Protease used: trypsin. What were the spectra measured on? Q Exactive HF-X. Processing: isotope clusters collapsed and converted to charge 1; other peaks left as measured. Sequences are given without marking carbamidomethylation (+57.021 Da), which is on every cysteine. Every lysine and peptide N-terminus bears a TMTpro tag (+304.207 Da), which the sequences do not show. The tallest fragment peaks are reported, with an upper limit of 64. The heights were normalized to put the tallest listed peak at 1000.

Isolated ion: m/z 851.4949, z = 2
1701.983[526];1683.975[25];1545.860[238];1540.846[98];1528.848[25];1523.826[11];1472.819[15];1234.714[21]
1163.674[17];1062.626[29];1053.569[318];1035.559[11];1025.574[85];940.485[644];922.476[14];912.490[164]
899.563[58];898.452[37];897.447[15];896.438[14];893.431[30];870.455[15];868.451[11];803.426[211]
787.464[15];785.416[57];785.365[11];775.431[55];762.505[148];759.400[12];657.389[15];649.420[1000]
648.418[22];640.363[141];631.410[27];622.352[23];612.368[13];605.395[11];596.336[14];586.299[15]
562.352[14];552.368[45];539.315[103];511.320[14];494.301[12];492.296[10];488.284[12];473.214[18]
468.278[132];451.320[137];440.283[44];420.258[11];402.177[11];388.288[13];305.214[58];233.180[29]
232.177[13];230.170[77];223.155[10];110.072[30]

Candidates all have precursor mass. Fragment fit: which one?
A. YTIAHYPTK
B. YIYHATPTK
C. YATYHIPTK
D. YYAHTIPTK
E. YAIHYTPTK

Answer: C (YATYHIPTK).

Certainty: confident
Fragment assignments: 110.072 [imm(H)] | 305.214 [cleaved tag] | 402.177 [internal TYH] | 440.283 [a1] | 451.320 [y1] | 468.278 [b1] | 473.214 [internal ATYH] | 511.320 [a2] | 539.315 [b2] | 552.368 [y2] | 612.368 [a3] | 622.352 [b3-H2O] | 631.410 [y3-H2O] | 640.363 [b3] | 649.420 [y3] | 762.505 [y4] | 775.431 [a4] | 785.416 [b4-H2O] | 803.426 [b4] | 899.563 [y5] | 912.490 [a5] | 922.476 [b5-H2O] | 940.485 [b5] | 1025.574 [a6] | 1035.559 [b6-H2O] | 1053.569 [b6] | 1062.626 [y6] | 1163.674 [y7] | 1234.714 [y8] | 1701.983 [precursor]